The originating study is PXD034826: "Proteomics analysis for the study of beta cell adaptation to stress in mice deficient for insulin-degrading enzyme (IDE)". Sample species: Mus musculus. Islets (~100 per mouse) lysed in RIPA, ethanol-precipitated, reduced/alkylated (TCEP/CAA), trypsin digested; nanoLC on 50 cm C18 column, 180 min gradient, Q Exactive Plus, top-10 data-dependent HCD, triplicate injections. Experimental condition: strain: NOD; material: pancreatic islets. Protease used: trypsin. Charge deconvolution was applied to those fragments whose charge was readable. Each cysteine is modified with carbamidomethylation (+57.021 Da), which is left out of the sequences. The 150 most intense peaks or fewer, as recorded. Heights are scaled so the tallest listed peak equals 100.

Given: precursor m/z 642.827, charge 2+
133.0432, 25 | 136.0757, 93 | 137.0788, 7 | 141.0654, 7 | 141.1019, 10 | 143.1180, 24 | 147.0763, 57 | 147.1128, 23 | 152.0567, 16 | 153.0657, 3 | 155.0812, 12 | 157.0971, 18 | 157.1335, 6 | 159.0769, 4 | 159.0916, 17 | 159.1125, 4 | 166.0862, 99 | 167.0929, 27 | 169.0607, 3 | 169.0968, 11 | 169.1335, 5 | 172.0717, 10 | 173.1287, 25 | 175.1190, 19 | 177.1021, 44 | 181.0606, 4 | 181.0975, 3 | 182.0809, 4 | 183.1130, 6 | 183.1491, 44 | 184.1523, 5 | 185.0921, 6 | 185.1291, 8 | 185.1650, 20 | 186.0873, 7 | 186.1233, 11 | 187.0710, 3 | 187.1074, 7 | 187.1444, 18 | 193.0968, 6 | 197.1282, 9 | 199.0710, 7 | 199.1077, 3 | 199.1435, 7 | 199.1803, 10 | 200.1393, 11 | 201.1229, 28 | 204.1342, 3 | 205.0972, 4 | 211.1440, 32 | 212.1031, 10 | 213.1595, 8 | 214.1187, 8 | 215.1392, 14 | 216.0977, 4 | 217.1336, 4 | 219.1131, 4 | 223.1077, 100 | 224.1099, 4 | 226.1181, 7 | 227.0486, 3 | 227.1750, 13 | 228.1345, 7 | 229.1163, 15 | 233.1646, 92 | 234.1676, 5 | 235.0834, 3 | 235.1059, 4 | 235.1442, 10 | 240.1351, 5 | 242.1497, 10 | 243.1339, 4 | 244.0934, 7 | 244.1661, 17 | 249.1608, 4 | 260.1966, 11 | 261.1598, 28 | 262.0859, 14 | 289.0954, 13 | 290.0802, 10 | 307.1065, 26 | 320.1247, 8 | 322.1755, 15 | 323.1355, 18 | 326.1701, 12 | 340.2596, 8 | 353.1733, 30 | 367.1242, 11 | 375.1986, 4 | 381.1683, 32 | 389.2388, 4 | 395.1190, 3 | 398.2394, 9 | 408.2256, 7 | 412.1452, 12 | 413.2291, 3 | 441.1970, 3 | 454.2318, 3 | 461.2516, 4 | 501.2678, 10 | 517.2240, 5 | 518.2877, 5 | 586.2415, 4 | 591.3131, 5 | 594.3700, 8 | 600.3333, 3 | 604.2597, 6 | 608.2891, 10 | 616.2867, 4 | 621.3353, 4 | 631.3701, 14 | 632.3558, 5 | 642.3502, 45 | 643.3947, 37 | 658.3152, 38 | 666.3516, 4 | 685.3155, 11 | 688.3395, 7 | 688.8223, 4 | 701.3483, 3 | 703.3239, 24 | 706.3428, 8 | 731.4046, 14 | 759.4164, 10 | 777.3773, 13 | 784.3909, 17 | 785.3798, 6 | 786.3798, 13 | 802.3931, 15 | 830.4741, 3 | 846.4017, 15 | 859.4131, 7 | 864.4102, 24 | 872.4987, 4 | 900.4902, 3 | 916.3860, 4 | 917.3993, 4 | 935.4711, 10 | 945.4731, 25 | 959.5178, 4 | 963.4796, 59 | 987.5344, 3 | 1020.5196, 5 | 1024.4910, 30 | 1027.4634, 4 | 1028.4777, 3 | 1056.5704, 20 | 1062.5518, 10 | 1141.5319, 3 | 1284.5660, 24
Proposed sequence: FISDKDASVVGF, firm, 99%
Modifications: none | Calculated monoisotopic mass: 1283.6398 Da | Explained intensity: 26% | Bond coverage: 8 of 11 | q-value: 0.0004 | From protein: Protein disulfide-isomerase A3 (Pdia3, P27773) | Residues: 148-159 | Species: Mus musculus | Neutral mass: 1283.639 Da | Cleavage: one end was not made by the enzyme | Residues whose order the peaks leave open: F1-I2, S3-K5
Fragment ions: 223.1077 y2, 166.0862 y1, 233.1646 a2, 963.4796 b9, 1024.4910 y10, 261.1598 b2, 945.4731 b9-H2O, 864.4102 b8, 322.1755 y3, 846.4017 b8-H2O, 777.3773 b7, 1062.5518 b10, 706.3428 b6, 234.1676 a2 isotope, 591.3131 b5, 224.1099 y2 isotope, 205.0972 y2-H2O